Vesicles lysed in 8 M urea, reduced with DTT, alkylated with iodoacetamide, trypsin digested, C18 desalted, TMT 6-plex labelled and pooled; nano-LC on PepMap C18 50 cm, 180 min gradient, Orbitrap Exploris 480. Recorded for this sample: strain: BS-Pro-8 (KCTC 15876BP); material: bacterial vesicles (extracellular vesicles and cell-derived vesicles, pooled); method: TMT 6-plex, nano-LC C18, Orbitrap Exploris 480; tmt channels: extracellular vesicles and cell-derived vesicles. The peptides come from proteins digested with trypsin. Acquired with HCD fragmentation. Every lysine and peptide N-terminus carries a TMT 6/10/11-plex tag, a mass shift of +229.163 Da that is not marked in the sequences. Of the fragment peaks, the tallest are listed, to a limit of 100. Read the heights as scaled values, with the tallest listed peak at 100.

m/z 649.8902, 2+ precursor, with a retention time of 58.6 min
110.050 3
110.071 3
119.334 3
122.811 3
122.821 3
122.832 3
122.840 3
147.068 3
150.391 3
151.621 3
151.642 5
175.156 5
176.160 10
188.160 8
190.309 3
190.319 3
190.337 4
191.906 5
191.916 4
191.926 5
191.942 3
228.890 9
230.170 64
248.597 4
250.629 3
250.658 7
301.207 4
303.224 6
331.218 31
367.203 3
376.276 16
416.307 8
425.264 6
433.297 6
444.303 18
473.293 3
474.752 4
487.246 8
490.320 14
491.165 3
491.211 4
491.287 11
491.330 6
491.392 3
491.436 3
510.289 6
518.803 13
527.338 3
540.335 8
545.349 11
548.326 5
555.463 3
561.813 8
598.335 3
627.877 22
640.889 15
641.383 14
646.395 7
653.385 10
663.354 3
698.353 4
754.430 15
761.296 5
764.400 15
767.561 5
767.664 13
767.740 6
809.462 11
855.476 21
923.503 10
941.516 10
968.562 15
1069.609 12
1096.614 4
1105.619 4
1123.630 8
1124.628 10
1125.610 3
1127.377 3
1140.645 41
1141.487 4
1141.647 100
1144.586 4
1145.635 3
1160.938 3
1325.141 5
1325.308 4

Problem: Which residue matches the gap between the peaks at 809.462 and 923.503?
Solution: The match is asparagine (N): gap 114.041, residue mass 114.043.

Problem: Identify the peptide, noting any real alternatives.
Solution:
* TITTYNK: 0.99

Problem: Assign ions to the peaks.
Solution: 230.170 is tag ion; 303.224 is a1; 331.218 is b1; 376.276 is y1; 416.307 is a2; 444.303 is b2; 473.293 is y2-17; 490.320 is y2; 527.338 is b3-18; 545.349 is b3; 640.889 is precursor-18(2+); 646.395 is b4; 653.385 is y3; 754.430 is y4; 809.462 is b5; 855.476 is y5; 923.503 is b6; 968.562 is y6

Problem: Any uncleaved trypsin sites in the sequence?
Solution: None were missed.

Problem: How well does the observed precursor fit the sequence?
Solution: Using the theoretical m/z of 649.8896, one obtains an error of +0.8 ppm.

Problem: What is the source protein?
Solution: Peptide ABC transporter substrate-binding protein (BWR10_05740, A0AAX0K2J2), residues 363 to 369 (shared; other genes: 4).